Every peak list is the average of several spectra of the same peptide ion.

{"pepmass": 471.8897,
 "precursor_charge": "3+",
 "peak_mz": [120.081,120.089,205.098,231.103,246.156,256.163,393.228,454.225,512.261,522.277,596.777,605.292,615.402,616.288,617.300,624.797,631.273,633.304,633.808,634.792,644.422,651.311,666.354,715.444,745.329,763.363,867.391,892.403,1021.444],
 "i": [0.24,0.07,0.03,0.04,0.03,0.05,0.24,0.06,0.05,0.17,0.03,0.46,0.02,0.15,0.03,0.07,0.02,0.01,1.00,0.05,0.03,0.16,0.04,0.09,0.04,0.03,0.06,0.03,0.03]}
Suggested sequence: FGWRTDEEFAR [99%]
Modified residues: none; Formula: C64H88N18O19; Matched intensity: 81%; Order not fixed by the main ion series: T5-D6, A10-R11
Fragment annotation: 246.156 -> y2, 393.228 -> y3, 522.277 -> y4, 651.311 -> y5, 867.391 -> y7, 512.261 -> y8++, 605.292 -> y9++, 633.808 -> y10++, 205.098 -> b2, 763.363 -> b6, 892.403 -> b7, 1021.444 -> b8, 633.304 -> y5-H2O, 596.777 -> y9-NH3++, 624.797 -> y10-H2O++, 745.329 -> b6-H2O, 120.081 -> immonium F

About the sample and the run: Sample origin: Zea mays. The experiment used CID for fragmentation.